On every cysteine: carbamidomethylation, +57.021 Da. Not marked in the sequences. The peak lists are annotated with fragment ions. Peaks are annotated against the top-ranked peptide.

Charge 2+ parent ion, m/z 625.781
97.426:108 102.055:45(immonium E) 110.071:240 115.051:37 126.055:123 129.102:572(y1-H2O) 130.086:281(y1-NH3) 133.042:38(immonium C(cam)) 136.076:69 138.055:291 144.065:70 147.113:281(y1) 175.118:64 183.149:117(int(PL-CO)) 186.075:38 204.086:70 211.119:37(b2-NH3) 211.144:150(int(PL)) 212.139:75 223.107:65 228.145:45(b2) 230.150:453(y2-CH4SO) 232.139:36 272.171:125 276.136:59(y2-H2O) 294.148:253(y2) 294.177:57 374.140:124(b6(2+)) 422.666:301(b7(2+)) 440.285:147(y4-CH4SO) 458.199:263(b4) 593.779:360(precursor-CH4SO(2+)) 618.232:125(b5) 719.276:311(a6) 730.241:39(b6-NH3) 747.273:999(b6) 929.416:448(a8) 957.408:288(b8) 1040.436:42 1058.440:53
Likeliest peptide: ARDDCEPLM[Oxidation]K [secure]
PTMs: oxidation on M9
Monoisotopic mass: 1249.5431 Da
Intensity explained: 79%
Source protein: Secreted frizzled-related protein 4 (SFRP4, Q6FHJ7)
Location: 104-113

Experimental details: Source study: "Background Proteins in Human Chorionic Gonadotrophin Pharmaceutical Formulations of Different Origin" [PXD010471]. Taxon: Homo sapiens. Formulations dissolved in 50 mM TEAB, reduced with DTT, alkylated with iodoacetamide, trypsin-digested overnight; LC-MS/MS on a Q Exactive. The peptides come from proteins digested with trypsin. The instrument was Q Exactive, and the fragmentation method was HCD.